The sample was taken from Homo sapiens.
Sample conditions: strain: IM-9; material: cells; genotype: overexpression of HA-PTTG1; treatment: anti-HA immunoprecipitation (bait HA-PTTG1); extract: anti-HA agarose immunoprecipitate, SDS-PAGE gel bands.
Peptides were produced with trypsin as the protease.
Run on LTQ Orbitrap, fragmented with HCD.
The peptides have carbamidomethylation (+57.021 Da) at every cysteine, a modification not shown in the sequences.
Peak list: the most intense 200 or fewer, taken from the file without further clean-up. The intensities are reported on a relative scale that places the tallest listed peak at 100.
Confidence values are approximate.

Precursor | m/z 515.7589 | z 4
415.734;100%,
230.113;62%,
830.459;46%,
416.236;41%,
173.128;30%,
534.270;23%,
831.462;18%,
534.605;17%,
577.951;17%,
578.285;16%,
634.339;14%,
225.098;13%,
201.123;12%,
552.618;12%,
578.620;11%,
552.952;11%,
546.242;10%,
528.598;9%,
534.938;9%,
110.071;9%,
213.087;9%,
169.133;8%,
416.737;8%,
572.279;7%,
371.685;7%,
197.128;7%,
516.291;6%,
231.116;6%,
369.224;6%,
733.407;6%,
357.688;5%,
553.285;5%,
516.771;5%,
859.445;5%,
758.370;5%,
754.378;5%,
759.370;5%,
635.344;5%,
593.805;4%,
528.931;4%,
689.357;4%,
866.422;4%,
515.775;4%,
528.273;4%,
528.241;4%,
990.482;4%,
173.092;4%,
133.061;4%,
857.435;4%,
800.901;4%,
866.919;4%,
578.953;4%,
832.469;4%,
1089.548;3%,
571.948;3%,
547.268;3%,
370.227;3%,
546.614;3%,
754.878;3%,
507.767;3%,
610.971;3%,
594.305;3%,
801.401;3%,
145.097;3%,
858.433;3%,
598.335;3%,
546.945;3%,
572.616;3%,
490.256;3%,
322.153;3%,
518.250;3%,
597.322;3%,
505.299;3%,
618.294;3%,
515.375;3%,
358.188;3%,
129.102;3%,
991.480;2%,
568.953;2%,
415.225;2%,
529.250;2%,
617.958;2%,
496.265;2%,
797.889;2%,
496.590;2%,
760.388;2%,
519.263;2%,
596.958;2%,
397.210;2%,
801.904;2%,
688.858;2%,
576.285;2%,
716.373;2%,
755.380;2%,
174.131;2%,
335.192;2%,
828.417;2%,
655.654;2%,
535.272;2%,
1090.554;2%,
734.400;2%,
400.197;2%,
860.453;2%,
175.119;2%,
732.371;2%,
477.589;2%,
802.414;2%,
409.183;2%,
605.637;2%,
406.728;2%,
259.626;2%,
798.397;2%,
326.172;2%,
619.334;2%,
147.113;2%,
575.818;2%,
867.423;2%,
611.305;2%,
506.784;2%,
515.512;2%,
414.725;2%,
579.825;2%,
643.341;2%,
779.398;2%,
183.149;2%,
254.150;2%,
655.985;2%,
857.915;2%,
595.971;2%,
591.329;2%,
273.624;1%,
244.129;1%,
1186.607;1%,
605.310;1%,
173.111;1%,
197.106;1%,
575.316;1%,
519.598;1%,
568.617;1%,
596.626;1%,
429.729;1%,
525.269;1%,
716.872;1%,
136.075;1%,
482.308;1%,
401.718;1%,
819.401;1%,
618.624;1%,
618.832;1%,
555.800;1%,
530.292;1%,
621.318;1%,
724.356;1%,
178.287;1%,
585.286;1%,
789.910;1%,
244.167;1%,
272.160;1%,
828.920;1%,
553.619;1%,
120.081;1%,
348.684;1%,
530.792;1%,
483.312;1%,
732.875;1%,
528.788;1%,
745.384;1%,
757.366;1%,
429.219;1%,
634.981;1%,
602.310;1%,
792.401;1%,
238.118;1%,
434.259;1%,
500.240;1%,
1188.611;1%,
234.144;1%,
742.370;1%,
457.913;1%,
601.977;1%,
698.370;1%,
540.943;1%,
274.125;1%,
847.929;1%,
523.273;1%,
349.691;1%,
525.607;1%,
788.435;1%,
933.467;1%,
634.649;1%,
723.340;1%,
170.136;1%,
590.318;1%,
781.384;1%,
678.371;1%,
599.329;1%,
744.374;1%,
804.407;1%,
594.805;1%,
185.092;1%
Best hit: HSPSHPVGPKPHLDNMVPN
Probability: 0.99
Elemental formula: C90H138N28O26S | Calculated mass: 2059.0058 Da | Cleavages seen: 11 of 18 | Neutral mass: 2059.006 Da | Residues whose order the peaks leave open: H1-S2, P6-V7, P9-L13, D14-N15
Matched peaks: 110.071 = H immonium, 133.061 = y1, 197.106 = a2, 213.087 = y2-NH3, 225.098 = b2, 230.113 = y2, 231.116 = y2 isotope, 254.150 = internal PVG, 273.624 = b5^2+, 322.153 = b3, 371.685 = b7^2+, 400.197 = b8^2+, 409.183 = b4, 457.913 = b13^3+, 518.250 = a5, 534.270 = b15^3+, 534.605 = b15^3+ isotope, 534.938 = b15^3+ 2nd isotope, 535.272 = b15^3+ 3rd isotope, 546.242 = b5, 577.951 = b16^3+, 578.285 = b16^3+ isotope, 578.620 = b16^3+ 2nd isotope, 578.953 = b16^3+ 3rd isotope, 610.971 = b17^3+, 611.305 = b17^3+ isotope, 621.318 = b12-NH3^2+, 724.356 = b7-H2O, 742.370 = b7, 800.901 = b15^2+, 801.401 = b15^2+ isotope, 801.904 = b15^2+ 2nd isotope, 857.915 = b16-NH3^2+, 866.422 = b16^2+, 866.919 = b16^2+ isotope, 867.423 = b16^2+ 2nd isotope